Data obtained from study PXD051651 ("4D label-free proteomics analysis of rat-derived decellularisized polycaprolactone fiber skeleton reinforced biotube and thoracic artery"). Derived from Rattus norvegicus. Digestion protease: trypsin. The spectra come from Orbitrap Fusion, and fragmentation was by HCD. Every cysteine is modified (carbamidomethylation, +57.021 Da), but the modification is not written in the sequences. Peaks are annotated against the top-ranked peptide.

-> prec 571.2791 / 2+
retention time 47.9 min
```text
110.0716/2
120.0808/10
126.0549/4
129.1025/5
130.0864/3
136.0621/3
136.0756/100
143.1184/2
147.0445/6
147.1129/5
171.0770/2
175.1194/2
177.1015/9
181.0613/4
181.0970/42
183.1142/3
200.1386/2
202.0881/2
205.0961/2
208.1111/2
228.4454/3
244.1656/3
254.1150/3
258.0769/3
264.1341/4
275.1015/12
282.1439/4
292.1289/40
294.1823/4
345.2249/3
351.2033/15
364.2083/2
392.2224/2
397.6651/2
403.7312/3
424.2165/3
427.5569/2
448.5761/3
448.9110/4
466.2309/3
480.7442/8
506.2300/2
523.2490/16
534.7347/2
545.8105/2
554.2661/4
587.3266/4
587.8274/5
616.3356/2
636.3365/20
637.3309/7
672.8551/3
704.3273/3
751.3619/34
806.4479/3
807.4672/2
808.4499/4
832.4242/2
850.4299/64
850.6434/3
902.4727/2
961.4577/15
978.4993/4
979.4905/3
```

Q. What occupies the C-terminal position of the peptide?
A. Lysine (K).

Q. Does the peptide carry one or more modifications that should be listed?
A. No, there is none to report.

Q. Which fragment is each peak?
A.
147.1129	y1 +K
294.1823	y2 +F
351.2033	y3 +G
466.2309	y4 +D
523.2490	y5 +G
636.3365	y6 +L
751.3619	y7 +D
850.4299	y8 +V
978.4993	y9 +Q
292.1289	b2 +YQ
506.2300	b4 +VD
129.1025	y1-18
130.0864	y1-17
832.4242	y8-18
961.4577	y9-17
480.7442	y9-18(2+)
275.1015	b2-17
264.1341	a2
177.1015	GF-28 internal
205.0961	GF internal
120.0808	imm(F)
136.0756	imm(Y)

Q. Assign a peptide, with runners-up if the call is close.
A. YQVDLGDGFK
Confidence: 0.99